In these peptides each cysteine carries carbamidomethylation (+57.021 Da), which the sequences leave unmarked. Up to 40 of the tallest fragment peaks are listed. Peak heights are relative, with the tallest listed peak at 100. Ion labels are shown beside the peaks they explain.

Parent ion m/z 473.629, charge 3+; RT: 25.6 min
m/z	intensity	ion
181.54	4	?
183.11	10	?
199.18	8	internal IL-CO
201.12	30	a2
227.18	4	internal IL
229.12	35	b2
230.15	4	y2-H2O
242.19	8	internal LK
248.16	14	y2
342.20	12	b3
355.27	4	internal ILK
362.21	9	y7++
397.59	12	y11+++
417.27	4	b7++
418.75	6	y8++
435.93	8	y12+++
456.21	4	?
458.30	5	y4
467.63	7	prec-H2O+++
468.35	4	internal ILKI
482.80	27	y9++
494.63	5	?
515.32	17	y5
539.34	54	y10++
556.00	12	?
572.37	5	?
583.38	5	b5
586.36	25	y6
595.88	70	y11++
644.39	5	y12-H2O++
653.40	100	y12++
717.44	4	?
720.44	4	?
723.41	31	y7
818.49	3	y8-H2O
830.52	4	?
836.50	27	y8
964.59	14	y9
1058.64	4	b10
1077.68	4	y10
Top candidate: LDILKIHAGPITK (99%)
Calculated mass: 1417.8657 Da
Matched intensity: 92%
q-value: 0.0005
Species: Homo sapiens
Stretches of unproven order: T12-K13

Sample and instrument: Organism(s): Homo sapiens. In situ photo-crosslinking (SDA, UV) of HCT116 cells with a tagged proteasome subunit, followed by pull-down and crosslinking mass spectrometry to map proteasome interactions. These runs are size-exclusion fractions of enriched crosslinked peptides from the 26S proteasome, measured with a BoxCar method. The protease used was trypsin. Source instrument: Orbitrap Eclipse.